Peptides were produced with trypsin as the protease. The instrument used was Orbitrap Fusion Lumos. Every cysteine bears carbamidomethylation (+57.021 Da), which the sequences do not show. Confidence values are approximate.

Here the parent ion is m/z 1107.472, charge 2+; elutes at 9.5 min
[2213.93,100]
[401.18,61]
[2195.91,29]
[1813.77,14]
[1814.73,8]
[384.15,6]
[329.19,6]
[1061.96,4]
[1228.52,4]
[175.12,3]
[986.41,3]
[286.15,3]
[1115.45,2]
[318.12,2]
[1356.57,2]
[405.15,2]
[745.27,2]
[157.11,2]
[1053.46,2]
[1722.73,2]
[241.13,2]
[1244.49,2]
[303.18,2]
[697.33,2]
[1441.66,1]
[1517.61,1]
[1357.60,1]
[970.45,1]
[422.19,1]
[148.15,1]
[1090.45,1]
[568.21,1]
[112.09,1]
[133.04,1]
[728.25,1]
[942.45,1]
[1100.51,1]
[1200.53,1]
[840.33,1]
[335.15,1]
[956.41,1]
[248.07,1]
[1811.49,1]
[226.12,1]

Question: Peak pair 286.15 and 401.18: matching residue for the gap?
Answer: The residue mass of aspartate (D) is 115.03, which matches the gap of 115.03.

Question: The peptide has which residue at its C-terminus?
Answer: The residue is arginine (R).

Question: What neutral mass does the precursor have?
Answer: 2212.929 Da, obtained as 2 × (m/z − 1.00728).

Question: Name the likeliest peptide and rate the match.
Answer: REDPQACIEEQLCYSCR (confidence 0.99)

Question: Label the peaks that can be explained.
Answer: 112.09 [imm R-NH3] | 133.04 [imm C(cam)] | 157.11 [y1-H2O] | 175.12 [y1] | 226.12 [int(PQ)] | 248.07 [int(SC)] | 286.15 [b2] | 318.12 [y2-NH3] | 335.15 [y2] | 384.15 [b3-NH3] | 401.18 [b3] | 405.15 [y3-NH3] | 422.19 [y3] | 568.21 [y4-NH3] | 697.33 [b6] | 728.25 [y5-NH3] | 745.27 [y5] | 840.33 [b7-NH3] | 942.45 [a8] | 970.45 [b8] | 986.41 [y7] | 1115.45 [y8] | 1200.53 [a10] | 1228.52 [b10] | 1244.49 [y9] | 1356.57 [b11] | 1357.60 [y10] | 1517.61 [y11] | 1813.77 [y14] | 2213.93 [p]

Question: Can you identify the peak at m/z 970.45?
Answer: m/z 970.45: b8, the first 8 residues (REDPQACI), charge 1+.